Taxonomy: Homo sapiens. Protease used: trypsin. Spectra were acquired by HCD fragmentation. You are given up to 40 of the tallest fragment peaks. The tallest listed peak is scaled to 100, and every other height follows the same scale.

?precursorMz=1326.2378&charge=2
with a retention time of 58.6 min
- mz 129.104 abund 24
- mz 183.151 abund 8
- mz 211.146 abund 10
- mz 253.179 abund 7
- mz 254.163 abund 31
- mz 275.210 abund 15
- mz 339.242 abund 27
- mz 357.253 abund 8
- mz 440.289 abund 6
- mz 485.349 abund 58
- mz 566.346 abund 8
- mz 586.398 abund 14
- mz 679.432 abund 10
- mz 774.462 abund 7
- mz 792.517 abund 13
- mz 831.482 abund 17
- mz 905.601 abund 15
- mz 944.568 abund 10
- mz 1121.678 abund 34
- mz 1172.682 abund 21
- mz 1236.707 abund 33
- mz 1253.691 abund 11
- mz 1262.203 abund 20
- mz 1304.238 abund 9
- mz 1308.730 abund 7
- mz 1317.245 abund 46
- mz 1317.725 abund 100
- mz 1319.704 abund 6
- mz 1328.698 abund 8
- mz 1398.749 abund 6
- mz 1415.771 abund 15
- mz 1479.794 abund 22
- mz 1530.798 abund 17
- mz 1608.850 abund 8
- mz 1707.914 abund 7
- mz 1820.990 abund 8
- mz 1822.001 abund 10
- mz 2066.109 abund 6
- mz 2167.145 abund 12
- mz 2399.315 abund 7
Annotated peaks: 129.104 -> y1-H2O, 183.151 -> internal-PL-CO, 211.146 -> internal-PL, 254.163 -> b2, 275.210 -> y2, 339.242 -> internal-PLK, 440.289 -> internal-TPLK, 485.349 -> y4, 566.346 -> b5, 586.398 -> y5, 679.432 -> b6, 774.462 -> y7, 792.517 -> b7, 831.482 -> y8, 905.601 -> b8, 944.568 -> y9, 1121.678 -> b10, 1172.682 -> y11, 1236.707 -> b11, 1317.725 -> precursor-NH3 2+, 1398.749 -> y13-NH3, 1415.771 -> y13, 1479.794 -> b13, 1530.798 -> y14, 1608.850 -> b14, 1707.914 -> b15, 1820.990 -> b16, 1822.001 -> b16 iso1, 2167.145 -> b20
Candidate sequences:
1) RPNVVLLLTDDQDEVLGGMTPLKK: firm
Monoisotopic mass: 2650.4364 Da; Precursor error: +9.3 ppm; Matched intensity: 81%; Organism: Homo sapiens; Neutral mass: 2650.461 Da